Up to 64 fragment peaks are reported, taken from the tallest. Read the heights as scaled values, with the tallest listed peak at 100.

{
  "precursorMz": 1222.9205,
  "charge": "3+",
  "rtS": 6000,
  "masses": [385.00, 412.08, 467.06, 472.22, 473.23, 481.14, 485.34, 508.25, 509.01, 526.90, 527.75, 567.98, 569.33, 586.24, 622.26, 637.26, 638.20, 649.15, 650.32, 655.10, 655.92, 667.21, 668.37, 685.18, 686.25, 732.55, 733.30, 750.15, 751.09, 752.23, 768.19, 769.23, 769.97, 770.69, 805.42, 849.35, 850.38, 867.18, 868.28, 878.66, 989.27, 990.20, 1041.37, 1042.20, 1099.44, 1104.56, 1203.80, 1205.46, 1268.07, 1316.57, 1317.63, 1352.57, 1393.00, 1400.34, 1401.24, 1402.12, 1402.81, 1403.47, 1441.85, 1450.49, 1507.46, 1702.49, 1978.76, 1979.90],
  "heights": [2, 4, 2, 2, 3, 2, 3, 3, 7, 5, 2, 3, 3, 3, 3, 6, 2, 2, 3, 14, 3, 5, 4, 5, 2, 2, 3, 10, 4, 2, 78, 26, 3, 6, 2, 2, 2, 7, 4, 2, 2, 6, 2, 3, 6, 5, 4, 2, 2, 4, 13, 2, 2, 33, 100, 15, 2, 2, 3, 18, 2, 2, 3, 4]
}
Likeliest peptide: (-17.03)-QATGADQLVPAPEAGATQPAEFHC(+57.02)HPSNTINALNR [very likely, 90%]
Formula: C156H240N48O53S | Neutral mass: 3665.740 Da | Residues whose order the peaks leave open: Q1-A5, D6-Q7, P10-A11, E13-Q18, P19-H25, P26-N31, A32-R35
Fragment annotation:
412.08 → b5
473.23 → y4
509.01 → b6-H2O
655.10 → b7
655.92 → b7 isotope
750.15 → b8-H2O
768.19 → b8
769.23 → b8 isotope
867.18 → b9
868.28 → b9 isotope
989.27 → y17++
1099.44 → y10
1268.07 → y23++
1316.57 → y24++
1400.34 → y26++
1450.49 → y27++

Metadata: The biological material was derived from Escherichia coli. Cells lysed in urea/SDS with bead beating, reduced, alkylated, S-trap trypsin digestion, C18 desalting; nano reversed-phase C18 LC, 150 min gradient, LTQ Orbitrap Elite data-dependent top-20 CID. Sample details: material: cells. Enzymatic digestion was performed using trypsin. Fragmentation was carried out by CID, with LTQ Orbitrap Elite as the instrument. Expect fragment mass errors of up to 0.5 m/z.